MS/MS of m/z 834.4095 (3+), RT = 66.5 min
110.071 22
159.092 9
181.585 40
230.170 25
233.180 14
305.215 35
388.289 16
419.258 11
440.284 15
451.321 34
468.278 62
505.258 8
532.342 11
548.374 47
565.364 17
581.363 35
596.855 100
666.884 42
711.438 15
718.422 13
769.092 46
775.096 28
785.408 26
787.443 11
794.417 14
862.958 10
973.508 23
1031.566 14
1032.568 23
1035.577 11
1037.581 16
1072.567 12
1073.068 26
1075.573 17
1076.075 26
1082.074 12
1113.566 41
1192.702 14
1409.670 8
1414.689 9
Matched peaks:
- y1 +K[TMTpro], 451.321
- y2 +P, 548.374
- y3 +Y, 711.438
- y7, 1192.702
- y7^2, 596.855
- b1 +[TMTpro]-Y, 468.278
- b2 +I, 581.363
- b3 +H, 718.422
- y9-H3PO4^2, 666.884
- b4-H3PO4, 787.443
- b6-H3PO4, 973.508
- a1, 440.284
- immonium H, 110.071
- whole tag, 305.215
Candidate peptides:
1. [TMTpro]-YIHS[Phospho]ADGT[Phospho]PREVYPK[TMTpro] - 99%
Modified residues: a TMTpro tag on the N-terminus, phosphorylation on S4, phosphorylation on T8 and a TMTpro tag on K15
Formula: C94[13C]14H169N23[15N]4O36P2
Error: +0.7 ppm
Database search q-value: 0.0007
Protein: Major facilitator superfamily domain-containing protein, putative (PF3D7_0916000, Q8I2Z2)
Residues: 66-80

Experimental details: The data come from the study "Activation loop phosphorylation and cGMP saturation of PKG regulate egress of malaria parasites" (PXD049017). Organism of origin: Plasmodium falciparum 3D7. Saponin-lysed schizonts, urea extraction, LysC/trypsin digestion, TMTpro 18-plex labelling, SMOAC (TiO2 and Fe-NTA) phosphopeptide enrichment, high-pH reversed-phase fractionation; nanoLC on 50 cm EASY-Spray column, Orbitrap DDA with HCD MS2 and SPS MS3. Protease: trypsin. Mass spectrometer: Orbitrap Eclipse. Fragmentation method: HCD.